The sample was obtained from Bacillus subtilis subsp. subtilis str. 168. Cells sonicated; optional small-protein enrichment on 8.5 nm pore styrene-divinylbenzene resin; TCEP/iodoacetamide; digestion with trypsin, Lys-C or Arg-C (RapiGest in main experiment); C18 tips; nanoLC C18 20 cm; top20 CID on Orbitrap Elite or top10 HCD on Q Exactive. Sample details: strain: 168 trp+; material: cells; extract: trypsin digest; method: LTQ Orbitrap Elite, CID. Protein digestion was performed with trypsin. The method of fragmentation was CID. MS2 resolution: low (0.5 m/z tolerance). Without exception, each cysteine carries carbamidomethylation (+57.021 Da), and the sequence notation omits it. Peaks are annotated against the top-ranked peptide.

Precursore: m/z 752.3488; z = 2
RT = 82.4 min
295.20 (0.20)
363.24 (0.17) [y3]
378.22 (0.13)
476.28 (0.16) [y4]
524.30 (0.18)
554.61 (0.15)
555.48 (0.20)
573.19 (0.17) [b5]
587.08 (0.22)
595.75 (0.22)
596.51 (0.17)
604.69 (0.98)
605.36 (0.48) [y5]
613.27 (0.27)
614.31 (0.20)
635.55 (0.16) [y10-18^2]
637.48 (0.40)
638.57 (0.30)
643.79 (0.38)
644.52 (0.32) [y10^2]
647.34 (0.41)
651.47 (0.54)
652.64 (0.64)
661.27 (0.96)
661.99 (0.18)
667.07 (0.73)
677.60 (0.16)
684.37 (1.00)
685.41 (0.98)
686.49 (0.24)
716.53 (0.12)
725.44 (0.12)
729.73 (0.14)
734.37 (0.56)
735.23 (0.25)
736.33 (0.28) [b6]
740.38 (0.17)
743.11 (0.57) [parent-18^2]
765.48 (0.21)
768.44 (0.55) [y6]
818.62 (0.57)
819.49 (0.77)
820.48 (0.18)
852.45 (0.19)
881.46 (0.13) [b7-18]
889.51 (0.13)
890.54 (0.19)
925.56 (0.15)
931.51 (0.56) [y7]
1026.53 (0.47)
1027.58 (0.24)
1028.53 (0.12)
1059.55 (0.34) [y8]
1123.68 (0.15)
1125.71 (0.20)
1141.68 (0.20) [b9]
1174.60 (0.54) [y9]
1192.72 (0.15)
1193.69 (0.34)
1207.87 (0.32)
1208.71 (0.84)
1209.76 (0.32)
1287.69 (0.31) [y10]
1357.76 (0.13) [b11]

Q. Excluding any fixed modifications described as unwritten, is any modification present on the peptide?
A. Modifications to report: none.

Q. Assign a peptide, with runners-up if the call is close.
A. SELDQYYELSEK
Probability correct: 99%

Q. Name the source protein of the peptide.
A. Holo-[acyl-carrier-protein] synthase (acpS, P96618), residues 33 to 44.

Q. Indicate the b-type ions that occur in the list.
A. b5, b6, b9 and b11.